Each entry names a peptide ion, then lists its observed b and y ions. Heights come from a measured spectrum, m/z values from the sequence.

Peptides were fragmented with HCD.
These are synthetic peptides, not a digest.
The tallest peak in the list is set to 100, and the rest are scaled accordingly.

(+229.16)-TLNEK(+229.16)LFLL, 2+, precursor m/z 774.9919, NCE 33
245.186 2 y_2
331.218 18 b_1
444.302 10 b_2
522.826 23 b_5^2+
558.345 6 b_3
579.368 49 b_6^2+
652.903 100 b_7^2+
687.387 9 b_4
709.445 88 b_8^2+
862.596 6 y_5
991.639 3 y_6
1044.645 2 b_5
1105.682 6 y_7
1218.766 5 y_8

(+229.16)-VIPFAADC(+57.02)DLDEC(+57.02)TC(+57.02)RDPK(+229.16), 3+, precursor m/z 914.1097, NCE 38
329.239 87 b_1
376.276 12 y_1
442.323 64 b_2
452.747 1 y_5^2+
473.328 100 y_2
503.271 2 y_6^2+
539.375 2 b_3
583.286 9 y_7^2+
588.355 3 y_3
647.808 31 y_8^2+
686.444 6 b_4
757.481 8 b_5
761.863 16 y_10^2+
819.377 2 y_11^2+
828.518 3 b_6
899.392 13 y_12^2+
943.545 6 b_7
956.905 2 y_13^2+
992.424 2 y_14^2+
1027.943 3 y_15^2+
1134.500 7 b_17^2+
1150.003 13 y_17^2+
1165.566 3 y_7
1206.545 3 y_18^2+
1218.603 3 b_9

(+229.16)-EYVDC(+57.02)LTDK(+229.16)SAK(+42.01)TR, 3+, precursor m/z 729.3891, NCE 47
175.119 52 y_1
276.167 12 y_2
359.213 100 b_1
446.272 7 y_3
481.303 17 y_6^2+
517.309 10 y_4
522.276 61 b_2
589.341 2 y_8^2+
604.341 13 y_5
621.345 20 b_3
725.898 3 y_10^2+
736.371 53 b_4
783.411 2 y_11^2+
896.402 10 b_5
961.599 8 y_6
1009.486 3 b_6
1076.626 2 y_7
1177.674 3 y_8
1225.561 4 b_8
1290.758 2 y_9

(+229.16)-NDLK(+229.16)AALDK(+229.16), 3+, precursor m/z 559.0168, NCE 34
376.276 50 y_1
459.240 50 b_2
500.813 25 b_5^2+
536.332 50 b_6^2+
608.905 100 y_7^2+
650.387 50 b_8^2+

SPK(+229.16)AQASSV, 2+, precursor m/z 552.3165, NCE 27
118.086 4 y_1
205.118 25 y_2
292.150 20 y_3
307.197 6 b_4^2+
363.187 13 y_4
371.226 33 b_5^2+
406.745 100 b_6^2+
450.261 72 b_7^2+
491.246 6 y_5
493.777 47 b_8^2+
508.801 9 y_8^2+
542.350 26 b_3
562.283 10 y_6
613.387 23 b_4
741.446 50 b_5
812.483 37 b_6
899.515 15 b_7

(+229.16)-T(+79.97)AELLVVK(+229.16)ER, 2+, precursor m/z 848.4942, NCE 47
175.119 100 y_1
304.162 17 y_2
411.184 13 b_1
430.282 3 y_5^2+
543.366 3 y_7^2+
611.264 5 b_3
643.406 6 y_9^2+
661.419 19 y_3
760.488 18 y_4
859.556 23 y_5
972.640 22 y_6
1085.724 18 y_7
1214.767 8 y_8
1285.804 15 y_9